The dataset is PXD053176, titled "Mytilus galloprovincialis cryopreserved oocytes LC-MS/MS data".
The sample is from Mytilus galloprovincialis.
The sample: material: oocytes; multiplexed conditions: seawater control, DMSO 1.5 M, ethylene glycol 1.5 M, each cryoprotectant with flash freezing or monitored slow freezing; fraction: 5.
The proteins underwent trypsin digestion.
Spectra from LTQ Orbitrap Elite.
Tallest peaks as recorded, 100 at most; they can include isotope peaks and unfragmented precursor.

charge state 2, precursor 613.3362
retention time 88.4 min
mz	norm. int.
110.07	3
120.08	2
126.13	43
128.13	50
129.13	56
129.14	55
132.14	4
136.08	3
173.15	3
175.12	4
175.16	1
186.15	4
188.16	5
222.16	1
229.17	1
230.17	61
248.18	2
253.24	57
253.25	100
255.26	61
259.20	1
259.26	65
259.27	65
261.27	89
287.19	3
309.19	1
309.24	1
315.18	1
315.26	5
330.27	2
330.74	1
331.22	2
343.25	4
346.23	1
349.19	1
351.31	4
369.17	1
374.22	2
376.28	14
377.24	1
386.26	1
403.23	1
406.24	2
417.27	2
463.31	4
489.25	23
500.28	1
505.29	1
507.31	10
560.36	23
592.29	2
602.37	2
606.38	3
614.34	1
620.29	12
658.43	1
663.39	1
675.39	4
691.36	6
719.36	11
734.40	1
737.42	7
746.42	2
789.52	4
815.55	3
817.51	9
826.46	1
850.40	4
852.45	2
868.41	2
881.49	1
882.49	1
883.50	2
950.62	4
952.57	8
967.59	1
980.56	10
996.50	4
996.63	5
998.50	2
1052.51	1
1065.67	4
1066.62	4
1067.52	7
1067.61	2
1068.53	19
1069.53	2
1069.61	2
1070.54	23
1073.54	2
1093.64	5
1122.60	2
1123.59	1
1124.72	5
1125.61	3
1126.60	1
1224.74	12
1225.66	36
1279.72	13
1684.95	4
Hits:
1) (tmt)-GSDMVMK(tmt) [fairly confident]
Chemical formula: C46[13C]8H94N10[15N]2O15S2
Precursor error: -2.7 ppm
Source protein: UDP-glucose:glycoprotein glucosyltransferase (MGAL_10B055210, A0A8B6CDP2)
Organism: Mytilus galloprovincialis
Residues the ladder does not order: none
Peak annotations: reporter ion at 126.13, reporter ion at 128.13, reporter ion at 129.13, reporter ion at 129.14, tag ion at 230.17, a1 at 259.20, b1 at 287.19, a2 at 346.23, b2 at 374.22, y1 at 376.28, b3 at 489.25, y2 at 507.31, a4 at 592.29, y3 at 606.38, b4 at 620.29, a5 at 691.36, b5 at 719.36, y4 at 737.42, b6 at 850.40, y5 at 852.45, p at 1225.66
Apparently also in the isolation window: (tmt)-TK(tmt)EYLADPSK(tmt)/3 at m/z 613.70, with y2 at 463.31, y3 at 560.36, y4 at 675.39, y5 at 746.42, b7 at 1279.72